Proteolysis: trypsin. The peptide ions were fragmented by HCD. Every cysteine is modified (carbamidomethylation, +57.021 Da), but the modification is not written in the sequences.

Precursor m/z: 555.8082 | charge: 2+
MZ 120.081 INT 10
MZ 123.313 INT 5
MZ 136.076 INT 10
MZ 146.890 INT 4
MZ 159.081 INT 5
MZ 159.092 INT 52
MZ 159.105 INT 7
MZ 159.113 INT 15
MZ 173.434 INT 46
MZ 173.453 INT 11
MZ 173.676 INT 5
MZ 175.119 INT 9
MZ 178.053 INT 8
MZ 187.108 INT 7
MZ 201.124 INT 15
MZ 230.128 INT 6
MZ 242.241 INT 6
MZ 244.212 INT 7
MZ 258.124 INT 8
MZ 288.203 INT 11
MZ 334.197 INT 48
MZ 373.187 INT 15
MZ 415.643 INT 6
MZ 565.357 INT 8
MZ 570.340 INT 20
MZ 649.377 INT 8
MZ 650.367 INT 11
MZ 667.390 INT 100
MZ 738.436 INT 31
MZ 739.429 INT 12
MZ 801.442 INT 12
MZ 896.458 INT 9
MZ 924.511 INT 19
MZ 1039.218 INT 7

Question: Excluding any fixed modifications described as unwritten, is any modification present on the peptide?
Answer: No.

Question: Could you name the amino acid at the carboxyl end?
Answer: That is arginine (R).

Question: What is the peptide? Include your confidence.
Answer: SVWAPPGLQR
Confidence in the match: confident

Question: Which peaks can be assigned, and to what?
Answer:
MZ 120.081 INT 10 ?
MZ 123.313 INT 5 ?
MZ 136.076 INT 10 ?
MZ 146.890 INT 4 ?
MZ 159.081 INT 5 ?
MZ 159.092 INT 52 imm W
MZ 159.105 INT 7 ?
MZ 159.113 INT 15 a2
MZ 173.434 INT 46 ?
MZ 173.453 INT 11 ?
MZ 173.676 INT 5 ?
MZ 175.119 INT 9 y1
MZ 178.053 INT 8 ?
MZ 187.108 INT 7 b2
MZ 201.124 INT 15 ?
MZ 230.128 INT 6 int. WA-CO
MZ 242.241 INT 6 ?
MZ 244.212 INT 7 ?
MZ 258.124 INT 8 int. WA
MZ 288.203 INT 11 ?
MZ 334.197 INT 48 y6^2
MZ 373.187 INT 15 b3
MZ 415.643 INT 6 ?
MZ 565.357 INT 8 ?
MZ 570.340 INT 20 y5
MZ 649.377 INT 8 ?
MZ 650.367 INT 11 y6-NH3
MZ 667.390 INT 100 y6
MZ 738.436 INT 31 y7
MZ 739.429 INT 12 ?
MZ 801.442 INT 12 ?
MZ 896.458 INT 9 ?
MZ 924.511 INT 19 y8
MZ 1039.218 INT 7 ?